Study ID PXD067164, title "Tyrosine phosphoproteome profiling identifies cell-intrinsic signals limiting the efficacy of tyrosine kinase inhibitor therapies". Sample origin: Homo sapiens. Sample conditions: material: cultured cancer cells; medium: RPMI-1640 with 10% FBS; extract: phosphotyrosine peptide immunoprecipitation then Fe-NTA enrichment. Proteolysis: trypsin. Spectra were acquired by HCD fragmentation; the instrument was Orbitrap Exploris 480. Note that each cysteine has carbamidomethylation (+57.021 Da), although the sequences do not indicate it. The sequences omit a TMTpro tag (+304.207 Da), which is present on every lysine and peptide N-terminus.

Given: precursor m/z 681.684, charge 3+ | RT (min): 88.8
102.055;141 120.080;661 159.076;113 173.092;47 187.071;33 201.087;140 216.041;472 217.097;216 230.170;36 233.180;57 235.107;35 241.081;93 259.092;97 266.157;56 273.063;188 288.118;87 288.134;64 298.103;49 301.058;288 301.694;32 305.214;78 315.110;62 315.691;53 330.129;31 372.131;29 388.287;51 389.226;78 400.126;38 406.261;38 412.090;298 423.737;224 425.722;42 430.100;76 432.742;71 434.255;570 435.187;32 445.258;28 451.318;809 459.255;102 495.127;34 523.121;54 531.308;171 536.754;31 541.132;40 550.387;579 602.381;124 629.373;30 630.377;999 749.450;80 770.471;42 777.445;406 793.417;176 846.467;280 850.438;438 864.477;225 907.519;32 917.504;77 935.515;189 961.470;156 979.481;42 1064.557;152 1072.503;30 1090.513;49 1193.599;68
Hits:
  EPVFSAEEGY(+79.97)VK 99%
Matched intensity: 88%
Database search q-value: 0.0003
Source protein: Echinoderm microtubule-associated protein-like 1 (EML1, O00423)
Protein's organism: Homo sapiens
Order not shown by the fragments: none
Peaks accounted for:
102.055: imm. E
120.080: imm. F
159.076: int. SA
173.092: int. AE-CO
187.071: int. EG
201.087: int. AE
216.041: imm. Y(ph)
217.097: int. FS-H2O
235.107: int. FS
241.081: int. EE-H2O
259.092: int. EE
273.063: int. GY(+79.97)-CO
288.118: int. SAE
301.058: int. GY(+79.97)
305.214: intact tag
330.129: int. AEE
400.126: int. GY(+79.97)V
406.261: a_1
412.090: int. EGY(+79.97)-H2O
425.722: y_4++
430.100: int. EGY(+79.97)
434.255: b_1
435.187: int. FSAE
451.318: y_1
531.308: b_2
550.387: y_2
602.381: a_3
630.377: b_3
749.450: a_4
777.445: b_4
793.417: y_3
846.467: b_5-H2O
850.438: y_4
864.477: b_5
907.519: a_6
917.504: b_6-H2O
935.515: b_6
961.470: y_5-H2O
979.481: y_5
1064.557: b_7
1090.513: y_6-H2O
1193.599: b_8